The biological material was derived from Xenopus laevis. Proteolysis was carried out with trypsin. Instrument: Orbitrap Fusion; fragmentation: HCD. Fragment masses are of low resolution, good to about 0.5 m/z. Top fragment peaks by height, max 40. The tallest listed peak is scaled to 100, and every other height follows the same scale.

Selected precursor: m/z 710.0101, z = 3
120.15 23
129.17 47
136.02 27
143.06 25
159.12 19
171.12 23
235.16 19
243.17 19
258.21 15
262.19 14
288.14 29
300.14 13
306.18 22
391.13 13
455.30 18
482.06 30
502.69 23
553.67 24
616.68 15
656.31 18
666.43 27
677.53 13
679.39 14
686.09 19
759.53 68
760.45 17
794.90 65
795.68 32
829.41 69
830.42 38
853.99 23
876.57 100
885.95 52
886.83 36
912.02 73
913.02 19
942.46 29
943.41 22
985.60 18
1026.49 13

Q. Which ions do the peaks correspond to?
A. immonium F = 120.15, immonium Y = 136.02, b3-18 = 288.14, b3 = 306.18, y8^2 = 502.69, b10-18^2 = 553.67, y10^2 = 616.68, y11^2 = 666.43, y12^2 = 759.53, y13^2 = 794.90, y14^2 = 876.57, y15^2 = 912.02, y16^2 = 985.60

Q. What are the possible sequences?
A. ASFAYAWVLDETGEERQR
Confidence in the match: 99%

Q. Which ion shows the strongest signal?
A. The peak at m/z 876.57 comes from y14^2, that is, the last 14 residues (YAWVLDETGEERQR), charge 2+.

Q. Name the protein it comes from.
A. HBS1-like protein (hbs1l.L, Q6GNS6), residues 299 to 316; the same sequence is also encoded elsewhere (other genes: 1).

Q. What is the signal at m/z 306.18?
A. The ion observed at m/z 306.18 is b3. It represents the first 3 residues (ASF), charge 1+.